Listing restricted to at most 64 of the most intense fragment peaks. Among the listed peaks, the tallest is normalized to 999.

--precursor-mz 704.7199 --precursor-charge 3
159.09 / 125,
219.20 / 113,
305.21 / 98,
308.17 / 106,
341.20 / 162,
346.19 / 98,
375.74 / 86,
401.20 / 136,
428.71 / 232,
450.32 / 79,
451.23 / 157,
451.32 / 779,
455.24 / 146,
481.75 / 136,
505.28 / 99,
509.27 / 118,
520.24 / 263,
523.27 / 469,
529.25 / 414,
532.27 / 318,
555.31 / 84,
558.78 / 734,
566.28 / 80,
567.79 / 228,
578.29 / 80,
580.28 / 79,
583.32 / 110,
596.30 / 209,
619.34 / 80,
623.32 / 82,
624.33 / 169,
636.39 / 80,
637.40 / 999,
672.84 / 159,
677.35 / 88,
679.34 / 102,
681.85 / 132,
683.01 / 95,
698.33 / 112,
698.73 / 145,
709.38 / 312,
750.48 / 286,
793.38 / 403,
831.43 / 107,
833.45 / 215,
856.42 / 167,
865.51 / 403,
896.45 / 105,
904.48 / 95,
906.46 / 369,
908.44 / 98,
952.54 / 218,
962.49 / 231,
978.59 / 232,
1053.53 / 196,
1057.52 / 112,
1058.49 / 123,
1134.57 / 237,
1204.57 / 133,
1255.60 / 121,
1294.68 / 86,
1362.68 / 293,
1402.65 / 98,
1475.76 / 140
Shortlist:
  (ac)-RK(itraq8)T(ph)HANDLLADK(itraq8) | moderate, 70%
  something else | very weak, 30%
Measured neutral mass: 2111.138 Da
Labelled peaks: 451.32 y1, 558.78 b6-18^2, 1362.68 b8, 750.48 y4, 1134.57 b6, 978.59 y6, 567.79 b6^2, 672.84 b8-18^2, 1475.76 b9, 681.85 b8^2, 831.43 b11^2, 305.21 tag ion, 375.74 y4^2

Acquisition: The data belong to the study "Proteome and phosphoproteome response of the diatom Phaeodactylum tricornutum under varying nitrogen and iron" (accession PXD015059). The sample under study is from Phaeodactylum tricornutum. Digestion of the proteins employed trypsin. Spectra were acquired on LTQ Orbitrap Velos.